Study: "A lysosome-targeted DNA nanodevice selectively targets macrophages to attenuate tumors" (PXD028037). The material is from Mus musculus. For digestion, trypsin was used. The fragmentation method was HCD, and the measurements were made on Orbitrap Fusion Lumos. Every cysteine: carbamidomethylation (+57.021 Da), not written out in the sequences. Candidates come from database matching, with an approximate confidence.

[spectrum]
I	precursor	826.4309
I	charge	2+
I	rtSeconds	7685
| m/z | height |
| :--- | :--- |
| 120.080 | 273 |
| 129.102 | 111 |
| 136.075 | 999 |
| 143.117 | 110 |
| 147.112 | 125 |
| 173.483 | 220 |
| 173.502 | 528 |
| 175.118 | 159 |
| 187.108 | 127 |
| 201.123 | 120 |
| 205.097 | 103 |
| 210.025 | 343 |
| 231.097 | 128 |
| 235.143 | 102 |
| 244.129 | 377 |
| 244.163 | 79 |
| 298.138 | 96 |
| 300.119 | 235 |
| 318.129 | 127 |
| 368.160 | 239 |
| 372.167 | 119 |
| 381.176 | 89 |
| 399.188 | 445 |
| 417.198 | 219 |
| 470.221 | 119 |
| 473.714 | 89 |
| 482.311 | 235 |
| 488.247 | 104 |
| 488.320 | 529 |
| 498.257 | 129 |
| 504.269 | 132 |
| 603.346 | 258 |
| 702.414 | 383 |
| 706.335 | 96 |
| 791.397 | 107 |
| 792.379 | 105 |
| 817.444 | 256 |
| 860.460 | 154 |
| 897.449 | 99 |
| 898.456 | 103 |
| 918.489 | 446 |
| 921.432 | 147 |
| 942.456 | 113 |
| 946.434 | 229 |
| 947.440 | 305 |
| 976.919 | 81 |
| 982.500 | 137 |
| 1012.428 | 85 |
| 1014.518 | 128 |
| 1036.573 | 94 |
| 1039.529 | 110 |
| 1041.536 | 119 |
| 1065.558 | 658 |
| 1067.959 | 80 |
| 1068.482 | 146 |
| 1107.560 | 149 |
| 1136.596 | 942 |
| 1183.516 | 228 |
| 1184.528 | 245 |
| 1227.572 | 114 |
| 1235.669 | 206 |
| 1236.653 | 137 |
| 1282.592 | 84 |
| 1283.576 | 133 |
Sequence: VSETVAFTDVN[+0.9840]SILR
Confidence: high, 99%
Close rivals: none in contention
Modifications: deamidation on N11 | Chemical formula: C72H118N18O26 | Monoisotopic mass: 1650.8465 Da | Matched intensity: 41% | Backbone bonds with an ion: 10 of 14 | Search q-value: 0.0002 | Protein: Bifunctional glutamate/proline--tRNA ligase (Eprs1, Q8CGC7) | Position in protein: 42-56 | Taxon: Mus musculus | Residues the ladder does not order: V1-S2, E3-T4, S12-L14
Peak assignments: 120.080 imm(F) | 175.118 y1 | 187.108 b2 | 298.138 b3-H2O | 300.119 internal SET-H2O | 318.129 internal SET | 399.188 b4-H2O | 417.198 b4 | 488.320 y4 | 498.257 b5-H2O | 603.346 y5 | 702.414 y6 | 817.444 y7 | 918.489 y8 | 1065.558 y9 | 1136.596 y10 | 1235.669 y11